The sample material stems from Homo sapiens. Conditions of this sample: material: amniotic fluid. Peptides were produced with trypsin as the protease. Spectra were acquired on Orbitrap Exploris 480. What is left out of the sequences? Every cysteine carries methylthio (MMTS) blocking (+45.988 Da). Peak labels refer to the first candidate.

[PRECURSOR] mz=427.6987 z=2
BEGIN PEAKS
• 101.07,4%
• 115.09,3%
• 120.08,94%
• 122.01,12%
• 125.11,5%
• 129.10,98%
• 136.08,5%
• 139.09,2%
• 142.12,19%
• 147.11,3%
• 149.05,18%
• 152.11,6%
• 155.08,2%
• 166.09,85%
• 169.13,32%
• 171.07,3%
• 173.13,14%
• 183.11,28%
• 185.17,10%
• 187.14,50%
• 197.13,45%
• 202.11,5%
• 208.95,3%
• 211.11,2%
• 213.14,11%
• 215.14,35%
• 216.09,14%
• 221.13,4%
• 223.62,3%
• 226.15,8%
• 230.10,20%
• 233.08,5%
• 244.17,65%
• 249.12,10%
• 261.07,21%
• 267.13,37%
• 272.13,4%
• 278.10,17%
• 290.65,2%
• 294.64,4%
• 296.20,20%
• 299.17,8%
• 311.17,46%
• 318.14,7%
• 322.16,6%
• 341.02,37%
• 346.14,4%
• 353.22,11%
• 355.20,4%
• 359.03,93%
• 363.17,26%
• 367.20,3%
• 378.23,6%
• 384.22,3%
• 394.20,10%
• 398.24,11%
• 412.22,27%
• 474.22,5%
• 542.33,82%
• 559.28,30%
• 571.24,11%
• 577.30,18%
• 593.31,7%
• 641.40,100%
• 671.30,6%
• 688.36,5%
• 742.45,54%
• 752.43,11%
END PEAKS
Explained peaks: 166.09 = y1, 267.13 = y2, 577.30 = y5, 278.10 = b2, 474.22 = b4, 294.64 = b5(2+), 249.12 = y2-18, 363.17 = y3-18, 559.28 = y5-18, 688.36 = y6-17, 261.07 = b2-17, 571.24 = b5-17, 671.30 = b6-18, 122.01 = a1, 311.17 = int. PVN, 412.22 = int. PVNT, 120.08 = imm F
Interpretation: CKPVNTF
Match confidence: 90%
Other contenders: none
Modified residues: only the fixed ones | Formula: C37H59N9O10S2 | Theoretical neutral mass: 853.3826 Da | Backbone bonds with an ion: 4 of 6 | Observed mass: 853.383 Da | Order taken from the database: C1-K2, P3-V4